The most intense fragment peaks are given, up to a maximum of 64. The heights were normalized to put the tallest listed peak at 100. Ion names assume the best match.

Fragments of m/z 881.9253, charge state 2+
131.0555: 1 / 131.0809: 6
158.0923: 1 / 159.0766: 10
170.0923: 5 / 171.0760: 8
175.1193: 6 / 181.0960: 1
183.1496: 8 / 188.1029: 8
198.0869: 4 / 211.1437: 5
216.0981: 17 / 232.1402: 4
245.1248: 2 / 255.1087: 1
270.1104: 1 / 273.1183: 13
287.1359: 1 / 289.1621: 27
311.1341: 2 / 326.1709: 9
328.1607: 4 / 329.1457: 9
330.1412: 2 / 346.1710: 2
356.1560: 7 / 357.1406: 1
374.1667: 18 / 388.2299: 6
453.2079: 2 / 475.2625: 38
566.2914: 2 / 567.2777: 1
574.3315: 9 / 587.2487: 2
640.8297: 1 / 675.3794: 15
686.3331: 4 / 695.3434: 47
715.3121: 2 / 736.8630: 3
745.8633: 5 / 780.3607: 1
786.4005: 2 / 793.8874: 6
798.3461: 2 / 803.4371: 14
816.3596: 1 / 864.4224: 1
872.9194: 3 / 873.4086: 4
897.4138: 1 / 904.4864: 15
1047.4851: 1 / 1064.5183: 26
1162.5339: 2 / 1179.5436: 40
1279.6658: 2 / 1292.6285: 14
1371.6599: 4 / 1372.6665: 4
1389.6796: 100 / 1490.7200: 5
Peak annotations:
a2+: 131.0809
y1-NH3+: 158.0923
b2+: 159.0766
y1+: 175.1193
internal PL-CO: 183.1496
internal NT-CO: 188.1029
internal NT-H2O: 198.0869
internal PL: 211.1437
internal NT: 216.0981
y2+: 232.1402
a3+: 245.1248
b3-H2O+: 255.1087
b3+: 273.1183
internal ANT: 287.1359
y3+: 289.1621
internal PLD: 326.1709
a4+: 346.1710
b4-H2O+: 356.1560
b4-NH3+: 357.1406
b4+: 374.1667
y4+: 388.2299
b5-H2O+: 453.2079
y5+: 475.2625
b6-H2O+: 566.2914
b6-NH3+: 567.2777
y6+: 574.3315
internal PLDC(cam)T: 587.2487
y7+: 675.3794
y13-H2O++: 686.3331
y13++: 695.3434
internal PLDC(cam)TQ: 715.3121
y14-H2O++: 736.8630
y14++: 745.8633
y15-H2O++: 793.8874
y8+: 803.4371
precursor-H2O++: 872.9194
precursor-NH3++: 873.4086
y9+: 904.4864
y10-NH3+: 1047.4851
y10+: 1064.5183
y11+: 1179.5436
y12+: 1292.6285
y13-H2O+: 1371.6599
y13-H2O+ isotope: 1372.6665
y13+: 1389.6796
y14+: 1490.7200
Ranking:
1) SANTPLDC(cam)TQTVSVGGR [near certain]
Modifications: carbamidomethylation on C8
Elemental formula: C70H119N23O28S
Calculated mass: 1761.8316 Da
Precursor mass error: +2.5 ppm
Matched intensity: 92%
Cleavages seen: 15 of 16
From protein: Penicillin-binding protein transpeptidase domain-containing protein (FRAAL5852, Q0RDI5)
Protein positions: 353-369
Organism: Frankia alni

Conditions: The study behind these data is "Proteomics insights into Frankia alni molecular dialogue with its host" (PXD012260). The origin of the sample is Frankia alni ACN14a. Experimental condition: strain: ACN14a. Protein cleavage by trypsin. Measurements were performed with Q Exactive as the instrument.